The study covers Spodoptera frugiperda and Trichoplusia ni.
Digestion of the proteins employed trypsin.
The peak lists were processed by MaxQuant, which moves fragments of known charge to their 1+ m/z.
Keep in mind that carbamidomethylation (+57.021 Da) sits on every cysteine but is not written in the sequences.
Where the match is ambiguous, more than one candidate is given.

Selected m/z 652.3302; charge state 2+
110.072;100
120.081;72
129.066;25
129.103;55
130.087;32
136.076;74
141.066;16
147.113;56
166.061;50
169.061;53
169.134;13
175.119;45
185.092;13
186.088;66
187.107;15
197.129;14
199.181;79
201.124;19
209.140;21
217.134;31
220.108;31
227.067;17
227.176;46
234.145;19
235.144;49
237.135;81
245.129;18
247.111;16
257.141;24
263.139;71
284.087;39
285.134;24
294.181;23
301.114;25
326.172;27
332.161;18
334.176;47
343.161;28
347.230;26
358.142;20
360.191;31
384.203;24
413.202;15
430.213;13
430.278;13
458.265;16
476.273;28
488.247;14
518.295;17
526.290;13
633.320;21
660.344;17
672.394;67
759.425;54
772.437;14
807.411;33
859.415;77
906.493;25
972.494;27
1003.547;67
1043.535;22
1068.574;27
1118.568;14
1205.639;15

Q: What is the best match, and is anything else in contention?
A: GQDPFSPVELSK
Probability: 99%

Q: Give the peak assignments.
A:
y(1)	147.11
y(2)	234.15
y(3)	347.23
y(4)	476.27
y(6)	672.39
y(7)	759.43
y(8)	906.49
y(9)	1003.55
y(10)	1118.57
b(2)	186.09
b(3)	301.11
y(1)-H2O	129.10
y(1)-NH3	130.09
y(4)-H2O	458.27
b(2)-NH3	169.06
b(3)-NH3	284.09
internal PVE	326.17
internal PFS	332.16
internal SPVE	413.20
internal PVELS	526.29
imm(F)	120.08

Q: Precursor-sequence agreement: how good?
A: Theory gives m/z 652.3301; the error is then +0.2 ppm.

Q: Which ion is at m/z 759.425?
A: The ion at m/z 759.425 is y(7), corresponding to the last 7 residues (SPVELSK), charge 1+.

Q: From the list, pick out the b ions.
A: b2 and b3.

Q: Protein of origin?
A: Rab5 GDP/GTP exchange factor isoform X1 (LOC118266918, A0A9R0EI99, Spodoptera frugiperda), residues 687 to 698; it is shared, with other genes numbering 1.